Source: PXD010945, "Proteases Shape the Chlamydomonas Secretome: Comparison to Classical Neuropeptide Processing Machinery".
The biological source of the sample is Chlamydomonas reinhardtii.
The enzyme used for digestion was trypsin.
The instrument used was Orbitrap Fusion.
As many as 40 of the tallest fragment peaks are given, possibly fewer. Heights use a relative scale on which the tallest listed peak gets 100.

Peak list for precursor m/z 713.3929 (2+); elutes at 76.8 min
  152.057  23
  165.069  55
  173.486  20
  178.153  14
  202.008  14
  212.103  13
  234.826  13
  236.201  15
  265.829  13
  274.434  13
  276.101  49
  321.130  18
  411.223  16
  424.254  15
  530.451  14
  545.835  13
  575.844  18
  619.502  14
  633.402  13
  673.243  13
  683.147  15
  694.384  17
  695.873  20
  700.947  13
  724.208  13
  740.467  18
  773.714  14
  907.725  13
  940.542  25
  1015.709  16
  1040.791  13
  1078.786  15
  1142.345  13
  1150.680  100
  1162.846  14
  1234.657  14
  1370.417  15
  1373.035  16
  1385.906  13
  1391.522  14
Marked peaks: 740.47 y8, 940.54 y10 +AE, 1150.68 y12 +PL, 575.84 y12²⁺, 276.10 b2 +M(+15.99)Q, 212.10 b2-CH4SO, 411.22 internal-PLAE, 424.25 internal-PALAA
Peptide matches:
* M(+15.99)QPLAEPALAAVAK, 60%